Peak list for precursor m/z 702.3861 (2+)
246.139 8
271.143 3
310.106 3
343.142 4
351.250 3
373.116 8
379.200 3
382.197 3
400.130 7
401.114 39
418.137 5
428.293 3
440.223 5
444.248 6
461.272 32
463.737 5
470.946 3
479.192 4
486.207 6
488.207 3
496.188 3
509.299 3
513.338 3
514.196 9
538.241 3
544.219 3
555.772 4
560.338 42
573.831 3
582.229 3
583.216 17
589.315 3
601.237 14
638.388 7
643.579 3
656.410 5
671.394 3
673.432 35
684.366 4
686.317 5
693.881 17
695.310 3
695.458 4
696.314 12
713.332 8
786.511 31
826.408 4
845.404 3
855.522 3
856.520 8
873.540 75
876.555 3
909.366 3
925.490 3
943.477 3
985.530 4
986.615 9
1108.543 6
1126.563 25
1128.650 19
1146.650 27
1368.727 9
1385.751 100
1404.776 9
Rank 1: QEC[+57.0215]LSILVNSLK 0.99
Modified residues: carbamidomethylation on C3; Calculated monoisotopic mass: 1402.7490 Da; Mass error: +6.2 ppm; Explained intensity: 57%; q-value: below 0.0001
Peak labels:
246.139 8 unassigned
271.143 3 unassigned
310.106 3 unassigned
343.142 4 unassigned
351.250 3 unassigned
373.116 8 unassigned
379.200 3 unassigned
382.197 3 unassigned
400.130 7 b3-H2O
401.114 39 b3-NH3
418.137 5 b3
428.293 3 unassigned
440.223 5 unassigned
444.248 6 y4-NH3
461.272 32 y4
463.737 5 unassigned
470.946 3 unassigned
479.192 4 unassigned
486.207 6 unassigned
488.207 3 unassigned
496.188 3 unassigned
509.299 3 unassigned
513.338 3 unassigned
514.196 9 b4-NH3
538.241 3 unassigned
544.219 3 unassigned
555.772 4 unassigned
560.338 42 y5
573.831 3 y10²⁺
582.229 3 unassigned
583.216 17 unassigned
589.315 3 unassigned
601.237 14 b5-NH3
638.388 7 unassigned
643.579 3 unassigned
656.410 5 unassigned
671.394 3 unassigned
673.432 35 y6
684.366 4 unassigned
686.317 5 unassigned
693.881 17 unassigned
695.310 3 unassigned
695.458 4 unassigned
696.314 12 unassigned
713.332 8 b6-H2O
786.511 31 y7
826.408 4 b7-H2O
845.404 3 unassigned
855.522 3 y8-H2O
856.520 8 y8-NH3
873.540 75 y8
876.555 3 unassigned
909.366 3 unassigned
925.490 3 b8-H2O
943.477 3 b8
985.530 4 unassigned
986.615 9 y9
1108.543 6 unassigned
1126.563 25 b10-H2O
1128.650 19 y10-H2O
1146.650 27 y10
1368.727 9 unassigned
1385.751 100 unassigned
1404.776 9 unassigned

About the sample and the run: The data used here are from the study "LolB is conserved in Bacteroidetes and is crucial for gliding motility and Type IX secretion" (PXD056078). Sample source (organism): Flavobacterium johnsoniae. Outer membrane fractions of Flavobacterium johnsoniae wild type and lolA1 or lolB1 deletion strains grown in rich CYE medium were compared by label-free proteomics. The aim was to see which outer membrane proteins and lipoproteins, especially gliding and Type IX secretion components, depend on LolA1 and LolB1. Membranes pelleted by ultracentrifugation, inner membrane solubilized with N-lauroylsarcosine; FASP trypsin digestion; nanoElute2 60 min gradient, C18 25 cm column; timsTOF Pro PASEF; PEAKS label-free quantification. Proteins were digested with trypsin. The instrument was timsTOF Pro.